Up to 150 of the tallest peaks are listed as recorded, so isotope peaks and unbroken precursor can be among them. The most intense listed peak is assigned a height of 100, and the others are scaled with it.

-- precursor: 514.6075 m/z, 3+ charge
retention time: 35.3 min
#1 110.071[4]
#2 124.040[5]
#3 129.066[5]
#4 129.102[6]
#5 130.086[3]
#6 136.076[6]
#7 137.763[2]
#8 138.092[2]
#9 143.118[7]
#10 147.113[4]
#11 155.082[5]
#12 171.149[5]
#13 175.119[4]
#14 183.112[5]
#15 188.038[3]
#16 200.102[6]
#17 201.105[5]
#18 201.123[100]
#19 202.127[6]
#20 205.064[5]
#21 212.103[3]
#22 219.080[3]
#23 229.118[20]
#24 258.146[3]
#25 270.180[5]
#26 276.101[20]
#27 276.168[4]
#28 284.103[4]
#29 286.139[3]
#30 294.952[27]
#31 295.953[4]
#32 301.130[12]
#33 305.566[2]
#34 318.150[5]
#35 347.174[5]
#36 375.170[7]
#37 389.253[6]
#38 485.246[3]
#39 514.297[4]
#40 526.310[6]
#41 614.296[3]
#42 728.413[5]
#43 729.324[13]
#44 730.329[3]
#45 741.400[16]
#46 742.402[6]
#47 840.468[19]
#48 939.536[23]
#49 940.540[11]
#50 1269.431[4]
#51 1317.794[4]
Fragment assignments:
m/z 110.07: imm. H
m/z 175.12: y_1
m/z 201.12: a_2
m/z 202.13: a_2 isotope
m/z 205.06: internal-GM(+15.99)
m/z 219.08: internal-M(+15.99)A
m/z 229.12: b_2
m/z 258.15: a_3
m/z 270.18: internal-AVV
m/z 276.10: internal-GM(+15.99)A
m/z 276.17: y_2
m/z 286.14: b_3
m/z 318.15: internal-LGM(+15.99)
m/z 375.17: internal-GM(+15.99)AV
m/z 389.25: y_3
m/z 526.31: y_4
m/z 741.40: y_6
m/z 742.40: y_6 isotope
m/z 840.47: y_7
m/z 939.54: y_8
m/z 940.54: y_8 isotope
Suggested sequence: DLGM(+15.99)AVVVTNHITR
Reliability: 0.99
Monoisotopic mass: 1540.8032 Da | Explained intensity: 63% | Cleavages seen: 9 of 13 | Source protein: DNA repair protein RAD51 homolog 4 (RAD51D, O75771) | Species: Homo sapiens | Neutral mass: 1540.801 Da

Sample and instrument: Sample origin: Homo sapiens. Protease: trypsin. The technique used to fragment the peptides was HCD.